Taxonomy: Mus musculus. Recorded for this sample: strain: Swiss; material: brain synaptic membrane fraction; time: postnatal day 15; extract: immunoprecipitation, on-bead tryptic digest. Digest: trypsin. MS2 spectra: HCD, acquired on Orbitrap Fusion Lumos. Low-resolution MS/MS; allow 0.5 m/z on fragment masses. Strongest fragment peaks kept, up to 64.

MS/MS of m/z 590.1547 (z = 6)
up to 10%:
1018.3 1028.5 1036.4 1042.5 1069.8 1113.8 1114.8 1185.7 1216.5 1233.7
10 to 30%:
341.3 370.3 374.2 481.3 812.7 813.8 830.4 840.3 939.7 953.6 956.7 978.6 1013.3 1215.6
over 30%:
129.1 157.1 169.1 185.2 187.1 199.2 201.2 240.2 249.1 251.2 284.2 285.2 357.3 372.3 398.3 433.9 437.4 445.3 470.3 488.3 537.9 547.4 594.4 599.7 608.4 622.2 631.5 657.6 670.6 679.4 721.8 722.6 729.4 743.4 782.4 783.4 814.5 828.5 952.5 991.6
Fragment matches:
ion	m/z
y4	445.3
y6 +FH	729.4
y7 +V	828.5
y9 +LK	1069.8
y11^2 +ED	657.6
b2 +LA	185.2
b7	830.4
b10 +EQQ	1215.6
b10^2	608.4
y1-18	129.1
y8-17	939.7
a2	157.1
y8 or y17^2	956.7
b10 M+1	1216.5
Best hit: LAEHIEHEQQKLPAATLALEEDLKVFHNALK
ID confidence: 90%
Modified residues: none | Molecular formula: C159H255N43O48 | Calculated mass: 3534.8835 Da | Error: +0.3 ppm | Explained intensity: 23% | Bonds covered: 8 of 30 | From protein: Neurofibromin (Nf1, Q04690) | Measured neutral mass: 3534.885 Da